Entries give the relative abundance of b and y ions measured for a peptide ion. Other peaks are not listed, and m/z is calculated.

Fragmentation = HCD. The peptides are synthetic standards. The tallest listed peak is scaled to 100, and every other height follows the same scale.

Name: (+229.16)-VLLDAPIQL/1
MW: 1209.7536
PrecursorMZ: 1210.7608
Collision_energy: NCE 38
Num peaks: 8
260.16 7 y2
329.24 77 b1
442.32 59 b2
470.30 3 y4
555.41 18 b3
670.43 100 b4
741.47 17 b5
838.52 3 b6

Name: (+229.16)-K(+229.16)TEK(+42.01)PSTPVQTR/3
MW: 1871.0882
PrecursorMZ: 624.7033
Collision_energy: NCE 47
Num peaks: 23
175.12 71 y1
276.17 13 y2
294.22 9 b1^2
300.68 6 y5^2
344.74 14 b2^2
404.23 17 y3
409.26 61 b3^2
494.32 100 b4^2
503.29 9 y4
542.84 14 b5^2
586.36 32 b6^2
587.43 22 b1
600.35 70 y5
636.88 18 b7^2
688.48 7 b2
701.39 14 y6
788.43 24 y7
817.52 19 b3
885.48 74 y8
987.62 13 b4
1055.58 15 y9
1184.63 4 y10
1285.67 7 y11

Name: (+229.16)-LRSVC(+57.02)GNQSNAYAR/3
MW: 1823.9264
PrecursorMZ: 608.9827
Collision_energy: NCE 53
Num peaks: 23
175.12 100 y1
246.16 26 y2
250.18 26 b2^2
293.70 11 b3^2
343.25 27 b1
423.25 8 b5^2
451.76 8 b6^2
480.26 15 y4
499.36 5 b2
508.78 31 b7^2
572.81 14 b8^2
586.39 2 b3
594.30 11 y5
616.32 3 b9^2
673.35 4 b10^2
681.33 10 y6
685.46 3 b4
790.40 2 b12^2
809.39 3 y7
902.51 3 b6
980.45 2 y9
1016.55 7 b7
1140.49 2 y10

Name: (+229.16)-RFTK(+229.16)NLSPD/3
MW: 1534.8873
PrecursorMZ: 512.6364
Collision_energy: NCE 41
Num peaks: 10
193.64 8 b1^2
231.10 100 y2
318.13 10 y3
386.27 6 b1
496.33 6 b4^2
533.34 3 b2
553.35 46 b5^2
609.89 15 b6^2
634.39 6 b3
653.41 8 b7^2

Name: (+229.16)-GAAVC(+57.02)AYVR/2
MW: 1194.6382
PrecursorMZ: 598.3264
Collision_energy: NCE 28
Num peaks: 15
175.12 100 y1
274.19 6 y2
287.19 14 b1
358.23 19 b2
429.27 17 b3
437.25 3 y3
508.29 6 y4
528.33 21 b4
688.36 13 b5
759.40 42 b6
767.39 5 y6
838.42 6 y7
909.46 5 y8
922.47 28 b7
1021.53 18 b8

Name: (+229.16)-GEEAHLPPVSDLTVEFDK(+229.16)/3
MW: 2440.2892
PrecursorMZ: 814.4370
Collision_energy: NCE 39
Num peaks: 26
287.19 2 b1
376.28 51 y1
377.19 44 b5^2
416.23 7 b2
433.73 14 b6^2
482.26 8 b7^2
484.27 2 y6^2
491.30 17 y2
545.28 29 b3
580.32 3 b9^2
616.31 80 b4
638.37 27 y3
681.35 11 b11^2
737.89 4 b12^2
739.90 2 y11^2
753.37 100 b5
767.41 34 y4
788.43 33 y12^2
866.46 61 b6
967.53 18 y6
1080.61 8 y7
1195.64 4 y8
1282.67 9 y9
1381.74 2 y10
1478.79 5 y11
1575.82 2 b13

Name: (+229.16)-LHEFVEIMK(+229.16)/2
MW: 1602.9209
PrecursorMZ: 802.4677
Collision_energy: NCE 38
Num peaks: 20
343.25 100 b1
376.28 66 y1
378.72 4 b4^2
428.25 2 b5^2
480.31 54 b2
492.77 5 b6^2
507.32 60 y2
609.36 67 b3
620.40 39 y3
631.34 7 y8^2
749.44 41 y4
756.42 41 b4
848.51 26 y5
855.49 23 b5
984.54 39 b6
995.58 32 y6
1097.62 16 b7
1124.62 21 y7
1228.66 6 b8
1261.68 16 y8

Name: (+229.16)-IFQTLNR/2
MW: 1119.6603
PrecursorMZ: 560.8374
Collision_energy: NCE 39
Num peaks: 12
175.12 100 y1
289.16 11 y2
343.25 72 b1
402.25 10 y3
490.32 36 b2
503.29 13 y4
618.38 50 b3
631.35 12 y5
719.43 53 b4
778.42 53 y6
832.51 15 b5
946.56 16 b6

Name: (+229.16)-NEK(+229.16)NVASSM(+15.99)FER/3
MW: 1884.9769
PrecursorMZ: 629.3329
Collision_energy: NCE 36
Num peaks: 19
175.12 100 y1
226.12 3 y3^2
304.16 6 y2
344.21 14 b1
415.76 16 b3^2
451.23 9 y3
472.78 49 b4^2
522.32 52 b5^2
557.83 48 b6^2
601.35 32 b7^2
644.87 39 b8^2
707.37 4 y10^2
718.38 14 b9^2
772.33 3 y6
791.92 4 b10^2
843.37 7 y7
856.44 12 b11^2
1043.62 1 b5
1114.66 1 b6